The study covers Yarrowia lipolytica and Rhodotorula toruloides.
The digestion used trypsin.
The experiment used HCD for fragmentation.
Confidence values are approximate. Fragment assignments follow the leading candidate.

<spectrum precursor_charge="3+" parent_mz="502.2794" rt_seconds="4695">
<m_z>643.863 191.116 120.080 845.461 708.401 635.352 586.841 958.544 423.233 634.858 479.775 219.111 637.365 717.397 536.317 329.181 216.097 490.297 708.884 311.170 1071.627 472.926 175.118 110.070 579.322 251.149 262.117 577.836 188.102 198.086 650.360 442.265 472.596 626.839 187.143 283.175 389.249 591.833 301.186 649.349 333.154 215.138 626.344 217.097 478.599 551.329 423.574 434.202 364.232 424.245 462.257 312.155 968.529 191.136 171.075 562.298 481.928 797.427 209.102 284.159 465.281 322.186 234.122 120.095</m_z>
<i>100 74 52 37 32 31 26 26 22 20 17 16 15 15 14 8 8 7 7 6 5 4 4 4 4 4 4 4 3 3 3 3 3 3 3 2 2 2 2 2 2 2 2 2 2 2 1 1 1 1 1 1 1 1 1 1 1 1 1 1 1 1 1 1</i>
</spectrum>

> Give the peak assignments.
- 643.863: y11(2+)
- 191.116: a2
- 120.080: imm. F
- 845.461: y7
- 708.401: y6
- 635.352: y11-NH3(2+)
- 586.841: y10(2+)
- 958.544: y8
- 423.233: y7(2+)
- 634.858: y11-H2O(2+)
- 479.775: y8(2+)
- 219.111: b2
- 637.365: y5
- 717.397: y12(2+)
- 536.317: y9(2+)
- 329.181: int(NTI)
- 216.097: int(NT)
- 490.297: y4
- 708.884: y12-NH3(2+)
- 311.170: int(NTI-H2O)
- 1071.627: y9
- 175.118: y1
- 110.070: imm. H
- 251.149: int(LH)
- 262.117: int(FN)
- 577.836: y10-H2O(2+)
- 188.102: int(NT-CO)
- 198.086: int(NT-H2O)
- 442.265: int(NTIL)
- 187.143: int(TI-CO)
- 389.249: y3
- 333.154: b3
- 215.138: int(TI)
- 478.599: y12(3+)
- 434.202: b4
- 364.232: int(ILH)
- 797.427: b7
- 209.102: int(HA)
- 465.281: int(TILH)
- 322.186: int(LHA)
- 234.122: int(FN-CO)

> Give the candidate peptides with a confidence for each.
AFNTILHAFTTLR 0.99